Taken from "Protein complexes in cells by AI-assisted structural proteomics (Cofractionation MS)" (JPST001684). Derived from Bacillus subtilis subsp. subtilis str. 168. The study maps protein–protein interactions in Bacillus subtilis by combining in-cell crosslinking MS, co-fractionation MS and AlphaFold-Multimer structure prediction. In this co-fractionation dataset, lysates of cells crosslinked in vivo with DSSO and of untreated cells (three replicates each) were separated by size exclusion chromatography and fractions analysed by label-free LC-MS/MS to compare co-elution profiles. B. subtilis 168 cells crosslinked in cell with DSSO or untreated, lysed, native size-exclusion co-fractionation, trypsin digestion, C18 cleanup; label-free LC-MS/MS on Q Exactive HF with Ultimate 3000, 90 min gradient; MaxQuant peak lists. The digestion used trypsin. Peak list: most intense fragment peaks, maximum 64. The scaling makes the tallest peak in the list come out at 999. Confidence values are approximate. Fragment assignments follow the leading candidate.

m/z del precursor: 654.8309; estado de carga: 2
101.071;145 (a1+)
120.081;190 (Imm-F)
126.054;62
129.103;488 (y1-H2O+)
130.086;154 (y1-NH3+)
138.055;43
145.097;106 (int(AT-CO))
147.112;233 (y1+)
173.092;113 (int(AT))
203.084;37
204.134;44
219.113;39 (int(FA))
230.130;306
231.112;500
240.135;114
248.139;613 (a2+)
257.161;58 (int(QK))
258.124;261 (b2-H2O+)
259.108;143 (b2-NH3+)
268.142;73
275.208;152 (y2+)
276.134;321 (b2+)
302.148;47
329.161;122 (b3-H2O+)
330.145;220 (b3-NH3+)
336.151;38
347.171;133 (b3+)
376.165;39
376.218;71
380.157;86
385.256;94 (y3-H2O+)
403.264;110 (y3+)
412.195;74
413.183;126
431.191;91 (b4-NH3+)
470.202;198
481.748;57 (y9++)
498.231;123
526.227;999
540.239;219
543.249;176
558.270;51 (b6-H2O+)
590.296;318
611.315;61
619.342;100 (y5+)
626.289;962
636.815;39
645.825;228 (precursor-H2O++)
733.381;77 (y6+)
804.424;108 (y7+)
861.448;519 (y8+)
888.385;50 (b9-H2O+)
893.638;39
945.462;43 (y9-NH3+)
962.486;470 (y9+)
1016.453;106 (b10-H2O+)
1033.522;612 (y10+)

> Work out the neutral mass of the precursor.
In daltons, 1307.647, from (m/z − 1.00728) × 2.

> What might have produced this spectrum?
  QFATGANSEQKK (firm, 99%)